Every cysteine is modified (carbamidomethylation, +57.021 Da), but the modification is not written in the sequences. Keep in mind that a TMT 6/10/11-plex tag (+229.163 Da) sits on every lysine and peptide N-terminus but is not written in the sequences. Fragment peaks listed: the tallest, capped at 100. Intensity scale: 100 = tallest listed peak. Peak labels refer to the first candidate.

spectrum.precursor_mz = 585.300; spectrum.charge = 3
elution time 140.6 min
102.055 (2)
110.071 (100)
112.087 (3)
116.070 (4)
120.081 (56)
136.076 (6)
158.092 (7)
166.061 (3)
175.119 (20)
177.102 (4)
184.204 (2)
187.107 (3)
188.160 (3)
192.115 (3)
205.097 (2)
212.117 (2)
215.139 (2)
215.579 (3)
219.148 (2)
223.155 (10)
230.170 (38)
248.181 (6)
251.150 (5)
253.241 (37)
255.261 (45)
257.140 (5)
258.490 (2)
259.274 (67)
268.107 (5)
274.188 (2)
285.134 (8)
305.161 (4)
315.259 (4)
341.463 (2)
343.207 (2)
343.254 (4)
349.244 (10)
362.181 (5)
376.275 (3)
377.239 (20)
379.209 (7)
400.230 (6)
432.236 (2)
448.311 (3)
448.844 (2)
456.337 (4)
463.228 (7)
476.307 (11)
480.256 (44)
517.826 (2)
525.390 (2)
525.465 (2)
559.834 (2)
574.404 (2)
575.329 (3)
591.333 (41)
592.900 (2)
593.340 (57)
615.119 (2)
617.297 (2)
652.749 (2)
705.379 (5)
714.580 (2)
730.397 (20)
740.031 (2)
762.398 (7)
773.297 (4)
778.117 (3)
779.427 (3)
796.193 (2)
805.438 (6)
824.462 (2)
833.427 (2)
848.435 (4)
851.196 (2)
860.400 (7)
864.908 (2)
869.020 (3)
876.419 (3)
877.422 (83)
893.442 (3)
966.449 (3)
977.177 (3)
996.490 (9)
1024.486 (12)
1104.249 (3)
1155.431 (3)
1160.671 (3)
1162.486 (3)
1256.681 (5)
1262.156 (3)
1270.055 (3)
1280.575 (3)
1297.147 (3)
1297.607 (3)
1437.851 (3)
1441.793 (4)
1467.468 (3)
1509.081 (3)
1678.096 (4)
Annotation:
m/z 175.119: y1
m/z 379.209: y3
m/z 480.256: y4
m/z 593.340: y5
m/z 730.397: y6
m/z 377.239: b1
m/z 476.307: b2
m/z 591.333: b3
m/z 705.379: b4
m/z 762.398: b5
m/z 877.422: b6
m/z 1024.486: b7
m/z 158.092: y1-NH3
m/z 305.161: y2-NH3
m/z 362.181: y3-NH3
m/z 463.228: y4-NH3
m/z 575.329: y5-H2O
m/z 860.400: b6-NH3
m/z 349.244: a1
m/z 448.311: a2
m/z 177.102: internal-GF-CO
m/z 205.097: internal-GF
m/z 215.139: internal-IT
m/z 223.155: internal-HI-CO
m/z 251.150: internal-HI
m/z 257.140: internal-FH-CO
m/z 285.134: internal-FH
m/z 110.071: imm(H)
m/z 112.087: imm(R-NH3)
m/z 120.081: imm(F)
m/z 230.170: whole tag
Likeliest peptide: FVDNGDFHITGFR 0.99
Monoisotopic mass: 1752.8787 Da
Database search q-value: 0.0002
Protein match: Switch-associated protein 70 (MGAL_10B036835, A0A8B6D610)
Location: 745-757
Precursor neutral mass: 1752.878 Da
Residues the ladder does not order: G11-F12

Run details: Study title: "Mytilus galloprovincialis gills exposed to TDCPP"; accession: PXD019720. The sample derives from Mytilus galloprovincialis. Enzyme used for proteolysis: trypsin. Tandem mass spectra were obtained on LTQ Orbitrap Elite.